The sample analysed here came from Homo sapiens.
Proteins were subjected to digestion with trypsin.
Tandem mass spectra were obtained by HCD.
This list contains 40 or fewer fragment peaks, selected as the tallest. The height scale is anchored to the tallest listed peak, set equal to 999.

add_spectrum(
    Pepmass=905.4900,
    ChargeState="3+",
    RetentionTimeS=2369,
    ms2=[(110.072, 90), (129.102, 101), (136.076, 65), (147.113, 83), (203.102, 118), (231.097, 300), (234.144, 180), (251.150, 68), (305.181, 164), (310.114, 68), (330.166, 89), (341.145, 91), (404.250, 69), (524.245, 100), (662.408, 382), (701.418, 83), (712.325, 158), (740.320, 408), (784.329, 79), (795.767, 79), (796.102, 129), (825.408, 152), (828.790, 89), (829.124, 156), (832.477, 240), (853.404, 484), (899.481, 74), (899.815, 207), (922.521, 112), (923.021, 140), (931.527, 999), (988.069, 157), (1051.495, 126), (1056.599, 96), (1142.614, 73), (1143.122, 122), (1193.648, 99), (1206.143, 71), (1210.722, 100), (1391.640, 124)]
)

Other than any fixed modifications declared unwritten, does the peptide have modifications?
No.

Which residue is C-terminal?
K, lysine.

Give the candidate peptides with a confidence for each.
1) TEVTGDHIPTPQDLPQRKPSLVASK - 0.99

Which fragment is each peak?
147.113 -> y1+; 234.144 -> y2+; 305.181 -> y3+; 404.250 -> y4+; 701.418 -> y7+; 1210.722 -> y11+; 662.408 -> y12++; 832.477 -> y15++; 931.527 -> y17++; 988.069 -> y18++; 1056.599 -> y19++; 1142.614 -> y21++; 795.767 -> y22+++; 828.790 -> y23+++; 231.097 -> b2+; 330.166 -> b3+; 740.320 -> b7+; 853.404 -> b8+; 1051.495 -> b10+; 1391.640 -> b13+; 129.102 -> y1-H2O+; 922.521 -> y17-H2O++; 923.021 -> y17-NH3++; 203.102 -> a2+; 712.325 -> a7+; 825.408 -> a8+; 899.481 -> precursor-H2O+++; 899.815 -> precursor-NH3+++; 251.150 -> internal HI; 310.114 -> internal GDH; 341.145 -> internal PQD; 110.072 -> imm H; 796.102 -> y22+++ iso1; 829.124 -> y23+++ iso1; 1143.122 -> y21++ iso1